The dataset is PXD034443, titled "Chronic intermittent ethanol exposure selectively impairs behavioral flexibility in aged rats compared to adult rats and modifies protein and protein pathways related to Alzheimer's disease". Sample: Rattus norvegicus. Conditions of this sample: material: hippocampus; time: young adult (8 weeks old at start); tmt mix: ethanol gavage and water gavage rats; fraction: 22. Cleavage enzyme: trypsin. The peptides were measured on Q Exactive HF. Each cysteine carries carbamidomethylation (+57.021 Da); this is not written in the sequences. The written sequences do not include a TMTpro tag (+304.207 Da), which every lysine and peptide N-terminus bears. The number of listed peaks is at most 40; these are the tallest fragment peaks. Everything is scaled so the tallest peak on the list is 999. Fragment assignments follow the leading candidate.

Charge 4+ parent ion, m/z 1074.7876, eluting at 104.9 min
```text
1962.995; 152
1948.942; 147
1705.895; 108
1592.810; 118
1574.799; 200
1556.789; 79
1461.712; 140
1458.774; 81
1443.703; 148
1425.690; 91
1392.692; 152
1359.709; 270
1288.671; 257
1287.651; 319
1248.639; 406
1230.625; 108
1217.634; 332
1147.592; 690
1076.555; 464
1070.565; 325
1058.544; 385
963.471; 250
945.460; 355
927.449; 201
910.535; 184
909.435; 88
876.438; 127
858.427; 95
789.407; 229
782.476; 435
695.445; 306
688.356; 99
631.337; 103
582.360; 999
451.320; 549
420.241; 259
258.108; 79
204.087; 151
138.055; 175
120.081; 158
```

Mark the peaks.
y1 (451.320), y2 (582.360), y3 (695.445), y4 (782.476), y5 (910.535), y6 (1070.565), y7 (1217.634), y8 (1288.671), y9 (1359.709), y10 (1458.774), b1 (420.241), b3 (631.337), b4 (688.356), b5 (789.407), b6 (876.438), b7 (963.471), b8 (1076.555), b9 (1147.592), b10 (1248.639), b12 (1392.692), b14 (1592.810), b15 (1705.895), b17 (1962.995), b6-H2O (858.427), b7-H2O (945.460), b8-H2O (1058.544), b10-H2O (1230.625), b11-H2O (1287.651), b13-H2O (1461.712), b14-H2O (1574.799), int. QE (258.108), immonium F (120.081)

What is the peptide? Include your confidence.
1) DPNGTSSLATGSSLLQEFEVQNEEVAAFCQSIMK | 99%

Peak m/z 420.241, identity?
The peak at m/z 420.241 is the ion b1, which here means the first residue (D), charge 1+.

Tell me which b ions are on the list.
b1, b3, b4, b5, b6, b7, b8, b9, b10, b12, b14, b15 and b17.

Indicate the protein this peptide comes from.
Phosphatidylinositol 4-phosphate 3-kinase C2 domain-containing subunit alpha (Pik3c2a, D3ZTF6), residues 359 to 392.